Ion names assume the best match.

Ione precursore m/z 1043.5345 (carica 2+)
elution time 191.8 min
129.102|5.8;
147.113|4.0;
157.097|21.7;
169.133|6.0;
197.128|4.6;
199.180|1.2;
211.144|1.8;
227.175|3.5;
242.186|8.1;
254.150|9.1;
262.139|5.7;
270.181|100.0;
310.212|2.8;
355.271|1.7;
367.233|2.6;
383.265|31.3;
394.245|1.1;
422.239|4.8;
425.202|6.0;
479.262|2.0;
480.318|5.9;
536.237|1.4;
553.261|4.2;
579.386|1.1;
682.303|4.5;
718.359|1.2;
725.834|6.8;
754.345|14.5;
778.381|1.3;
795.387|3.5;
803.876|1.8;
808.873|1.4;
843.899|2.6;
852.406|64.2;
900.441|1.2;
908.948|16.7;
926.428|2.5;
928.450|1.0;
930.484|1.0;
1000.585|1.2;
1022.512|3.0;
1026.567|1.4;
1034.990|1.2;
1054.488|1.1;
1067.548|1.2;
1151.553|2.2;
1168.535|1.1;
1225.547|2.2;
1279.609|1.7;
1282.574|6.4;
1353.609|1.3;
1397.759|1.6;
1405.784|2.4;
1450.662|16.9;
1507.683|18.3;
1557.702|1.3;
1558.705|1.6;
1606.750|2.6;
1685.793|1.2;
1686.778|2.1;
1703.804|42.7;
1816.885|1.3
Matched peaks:
ion	m/z
y1 +K	147.113
y2 +D	262.139
y3 +Y	425.202
y4 +Q	553.261
y5 +E	682.303
y6 +L	795.387
y7 +M	926.428
y8 +Q	1054.488
y9 +N	1168.535
y10 +G	1225.547
y11 +G	1282.574
y12 +A	1353.609
y13 +P	1450.662
y13++	725.834
y14 +G	1507.683
y14++	754.345
y15 +V	1606.750
y15++	803.876
y16 +P	1703.804
y16++	852.406
y17 +L	1816.885
y17++	908.948
b1 +(+43.01)-L	157.097
b2 +I	270.181
b3 +L	383.265
b4 +P	480.318
b5 +V	579.386
y4-NH3	536.237
y16-H2O	1685.793
y16-NH3	1686.778
y16-NH3++	843.899
y17-NH3++	900.441
a1	129.102
a2	242.186
a3	355.271
int. PV-CO	169.133
int. PV	197.128
int. IL-CO	199.180
int. LP	211.144
int. IL	227.175
int. PVG	254.150
int. LPV	310.212
int. LPVG	367.233
int. PVGPA	422.239
int. PVGPAG	479.262
ID: (+43.01)-LILPVGPAGGNQMLEQYDK - 99%
Modifications: carbamylation on the N-terminus | Molecular formula: C92H148N24O29S | Calculated monoisotopic mass: 2085.0565 Da | Intensity explained: 95% | Bonds covered: 18 of 18 | Source protein: Protein-L-isoaspartate(D-aspartate) O-methyltransferase (PCMT1, P22061) | Precursor neutral mass: 2085.054 Da | Order not fixed by the main ion series: none

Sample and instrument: Sample: Homo sapiens. Proteins were proteolysed with trypsin. The fragmentation method was HCD.